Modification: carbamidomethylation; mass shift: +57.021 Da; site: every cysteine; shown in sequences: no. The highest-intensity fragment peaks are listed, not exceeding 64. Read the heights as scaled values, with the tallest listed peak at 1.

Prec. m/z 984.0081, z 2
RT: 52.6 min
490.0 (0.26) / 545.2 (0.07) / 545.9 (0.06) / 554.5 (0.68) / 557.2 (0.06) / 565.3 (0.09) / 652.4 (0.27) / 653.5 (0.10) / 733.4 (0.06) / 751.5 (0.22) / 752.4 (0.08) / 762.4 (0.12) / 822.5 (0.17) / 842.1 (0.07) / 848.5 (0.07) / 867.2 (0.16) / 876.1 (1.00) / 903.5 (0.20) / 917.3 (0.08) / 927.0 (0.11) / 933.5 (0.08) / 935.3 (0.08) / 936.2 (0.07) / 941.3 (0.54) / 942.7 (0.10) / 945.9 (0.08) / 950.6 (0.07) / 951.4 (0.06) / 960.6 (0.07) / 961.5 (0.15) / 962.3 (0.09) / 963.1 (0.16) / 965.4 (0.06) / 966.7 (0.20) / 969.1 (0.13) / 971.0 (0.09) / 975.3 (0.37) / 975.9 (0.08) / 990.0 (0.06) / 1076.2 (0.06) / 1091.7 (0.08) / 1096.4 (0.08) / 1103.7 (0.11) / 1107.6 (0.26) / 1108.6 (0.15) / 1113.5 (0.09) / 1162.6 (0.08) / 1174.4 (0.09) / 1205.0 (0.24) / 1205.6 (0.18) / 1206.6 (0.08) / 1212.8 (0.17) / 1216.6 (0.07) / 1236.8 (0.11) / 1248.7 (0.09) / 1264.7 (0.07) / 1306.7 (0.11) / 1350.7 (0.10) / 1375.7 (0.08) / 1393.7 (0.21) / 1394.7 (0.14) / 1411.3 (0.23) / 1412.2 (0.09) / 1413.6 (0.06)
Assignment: SELNLSTDEARVSYGIGR
Confidence in the match: 0.90
Modifications: none
Precursor error: +13.2 ppm
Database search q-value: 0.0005
Neutral mass: 1966.002 Da
Residues the ladder does not order: S1-E2, L3-N4, S6-D8, A10-R11, Y14-R18
Peak labels: 565.3 = y5 | 652.4 = y6 | 751.5 = y7 | 490.0 = y9(2+) | 1107.6 = y10 | 554.5 = y10(2+) | 762.4 = y14(2+) | 876.1 = y16(2+) | 557.2 = b5 | 1216.6 = b11 | 733.4 = y7-18 | 960.6 = y9-18 | 1205.6 = y11-17 | 1306.7 = y12-17 | 1393.7 = y13-17 | 961.5 = y9-17 or a9 | 975.3 = prec-18(2+) | 653.5 = y6 13C | 752.4 = y7 13C | 1108.6 = y10 13C | 1206.6 = y11-17 13C | 1394.7 = y13-17 13C

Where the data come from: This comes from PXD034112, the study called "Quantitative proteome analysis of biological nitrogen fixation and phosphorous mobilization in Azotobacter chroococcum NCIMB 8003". Sample conditions: organism: Azotobacter chroococcum; strain: NCIMB 8003; material: cells. The protein sample was treated with trypsin for digestion. The peptide ions were fragmented by CID; the mass spectrometer was Orbitrap Fusion. Fragment m/z values are accurate only to about 0.5.